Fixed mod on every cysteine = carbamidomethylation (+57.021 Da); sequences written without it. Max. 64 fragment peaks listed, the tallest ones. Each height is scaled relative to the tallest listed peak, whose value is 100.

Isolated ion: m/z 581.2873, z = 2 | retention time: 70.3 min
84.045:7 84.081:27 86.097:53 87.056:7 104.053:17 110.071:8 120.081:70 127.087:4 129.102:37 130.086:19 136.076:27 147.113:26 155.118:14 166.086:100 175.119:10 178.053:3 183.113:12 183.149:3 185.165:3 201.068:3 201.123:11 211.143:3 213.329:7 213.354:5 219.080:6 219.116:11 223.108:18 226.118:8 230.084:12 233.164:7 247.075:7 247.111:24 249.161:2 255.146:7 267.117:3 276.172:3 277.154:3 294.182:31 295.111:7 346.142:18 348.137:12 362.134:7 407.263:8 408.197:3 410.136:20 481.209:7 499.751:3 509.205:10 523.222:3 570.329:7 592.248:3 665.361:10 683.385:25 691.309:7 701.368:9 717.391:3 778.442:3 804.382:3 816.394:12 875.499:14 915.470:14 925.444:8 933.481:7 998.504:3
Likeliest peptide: VM(ox)VDMYIFK, near certain
Mods: oxidation on M2
Formula: C54H84N10O14S2
Calculated monoisotopic mass: 1160.5610 Da
Bond coverage: 7 of 8
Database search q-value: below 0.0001
Observed mass: 1160.560 Da
Order not shown by the fragments: V1-M2
Matched peaks: immonium F = 120.08 | immonium L/I = 86.10 | y1-H2O = 129.10 | y2 = 294.18 | immonium K-NH3 = 84.08 | immonium Y = 136.08 | y1 = 147.11 | b2 = 247.11 | DMY internal = 410.14 | y1-NH3 = 130.09 | VDM internal = 346.14 | immonium M = 104.05 | y7 = 915.47 | b2-CH4SO = 183.11 | y6 = 816.39 | a2 = 219.12 | VDMY internal = 509.21 | y5 = 701.37 | y3 = 407.26 | b6-CH4SO = 691.31 | y4 = 570.33 | y2-NH3 = 277.15 | MYI internal = 408.20 | y8-CH4SO = 998.50 | y2-H2O = 276.17 | b5 = 592.25 | DMYI internal = 523.22

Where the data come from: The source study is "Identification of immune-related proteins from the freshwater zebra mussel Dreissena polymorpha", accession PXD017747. Origin (species): Dreissena polymorpha. The proteins underwent trypsin digestion. Mass spectrometer used: Q Exactive HF.